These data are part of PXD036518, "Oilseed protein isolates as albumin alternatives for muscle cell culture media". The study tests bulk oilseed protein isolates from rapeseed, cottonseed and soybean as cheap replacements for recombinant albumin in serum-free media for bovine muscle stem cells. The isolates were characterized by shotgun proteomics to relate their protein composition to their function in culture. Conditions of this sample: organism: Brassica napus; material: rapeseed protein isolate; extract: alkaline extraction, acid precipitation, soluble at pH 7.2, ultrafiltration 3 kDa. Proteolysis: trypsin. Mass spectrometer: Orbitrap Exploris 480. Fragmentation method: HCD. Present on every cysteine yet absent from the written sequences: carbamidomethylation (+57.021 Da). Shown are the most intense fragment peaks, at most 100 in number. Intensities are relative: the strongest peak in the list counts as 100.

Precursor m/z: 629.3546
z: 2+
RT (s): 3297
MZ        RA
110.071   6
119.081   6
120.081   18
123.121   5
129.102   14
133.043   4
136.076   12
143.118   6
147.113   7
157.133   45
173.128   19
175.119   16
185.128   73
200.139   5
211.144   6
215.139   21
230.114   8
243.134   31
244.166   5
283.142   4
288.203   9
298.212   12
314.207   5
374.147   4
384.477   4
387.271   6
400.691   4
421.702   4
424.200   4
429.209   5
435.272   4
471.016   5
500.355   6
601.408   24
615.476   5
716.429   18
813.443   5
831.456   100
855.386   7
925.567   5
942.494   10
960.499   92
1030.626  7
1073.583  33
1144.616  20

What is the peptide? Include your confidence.
- LALEN[Deamidated]DTLVIR	99%

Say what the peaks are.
{"y1": 175.12, "y2": 288.20, "y3": 387.27, "y4": 500.36, "y5": 601.41, "y6": 716.43, "y7": 831.46, "y8": 960.50, "y9": 1073.58, "y10": 1144.62, "b2": 185.13, "b3": 298.21, "y7-H2O": 813.44, "y8-H2O": 942.49, "a2": 157.13, "internal-TL": 215.14, "internal-LE": 243.13, "internal-TLV": 314.21}

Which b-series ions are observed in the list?
b2 and b3.

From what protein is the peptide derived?
(rape) hypothetical protein (DARMORV10_A01P16470.1, A0A816XR37, Brassica napus), residues 136 to 146; number of other genes with the same peptide: 1.

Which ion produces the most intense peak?
Identity of m/z 831.456: y7 - the last 7 residues (NDTLVIR), charge 1+.